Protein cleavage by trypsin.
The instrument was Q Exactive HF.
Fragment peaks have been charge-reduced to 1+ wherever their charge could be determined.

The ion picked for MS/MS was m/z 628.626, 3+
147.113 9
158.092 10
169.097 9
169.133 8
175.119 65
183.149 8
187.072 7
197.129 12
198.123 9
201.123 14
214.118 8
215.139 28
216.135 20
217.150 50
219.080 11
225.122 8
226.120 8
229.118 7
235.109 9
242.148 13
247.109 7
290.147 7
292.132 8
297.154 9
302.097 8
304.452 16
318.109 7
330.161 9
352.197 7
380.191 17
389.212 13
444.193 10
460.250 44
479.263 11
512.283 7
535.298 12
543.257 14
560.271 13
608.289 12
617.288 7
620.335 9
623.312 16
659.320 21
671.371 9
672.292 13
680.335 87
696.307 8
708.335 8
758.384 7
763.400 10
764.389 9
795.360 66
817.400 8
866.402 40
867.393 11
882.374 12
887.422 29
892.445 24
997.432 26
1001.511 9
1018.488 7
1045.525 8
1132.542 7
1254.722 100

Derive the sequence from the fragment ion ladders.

The precursor is at m/z 628.626, its charge is 3+, and its neutral mass is 1882.856 Da.

y series, reading in from the C-terminus, initial value water plus a proton (19.018):
y1 175.119: +156.101 = R
y2 290.147: +115.028 = D
y3 389.212: +99.065 = V
y4 460.250: +71.038 = A
y5 623.312: +163.062 = Y
y6 680.335: +57.023 = G
y7 795.360: +115.025 = D
y8 866.402: +71.042 = A
y9 997.432: +131.030 = M
Step from the last y ion to MH+: 886.43 = a gap (residues unknown)

b-ion series, N-terminus onward, starting at 1.007 (a proton):
b2 216.135: +215.128 = maybe K + S; order not shown
b ion 512.283: +296.148 = a gap (residues unknown)
b ion 659.320: +147.037 = M(+15.99)
b ion 758.384: +99.064 = V
b ion 887.422: +129.038 = E

Putting the steps together: <215.128><296.148>M[Oxidation]VEMADGYAVDR. This is not a full sequence.

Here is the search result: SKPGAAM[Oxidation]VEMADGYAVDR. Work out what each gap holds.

215.128 = SK (calculated 215.127)
296.148 = PGAA (calculated 296.148)
Whole peptide: calculated 1882.855 Da, measured 1882.856.

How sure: high
Marked peaks: y_1-NH3 = 158.092, y_1 = 175.119, int AD = 187.072, b_2-H2O = 198.123, int VE-CO = 201.123, b_2 = 216.135, int AM[Oxidation] = 219.080, int PGA = 226.120, int VE = 229.118, int YA = 235.109, int M[Oxidation]V = 247.109, y_2 = 290.147, int PGAA = 297.154, int MAD = 318.109, b_7^2 = 330.161, b_4-H2O = 352.197, y_3 = 389.212, int PGAAM[Oxidation] = 444.193, y_4 = 460.250, b_6 = 512.283, int PGAAM[Oxidation]V = 543.257, y_5 = 623.312, b_7 = 659.320, y_6 = 680.335, b_8 = 758.384, y_7 = 795.360, y_8 = 866.402, b_9 = 887.422, y_9 = 997.432, b_10 = 1018.488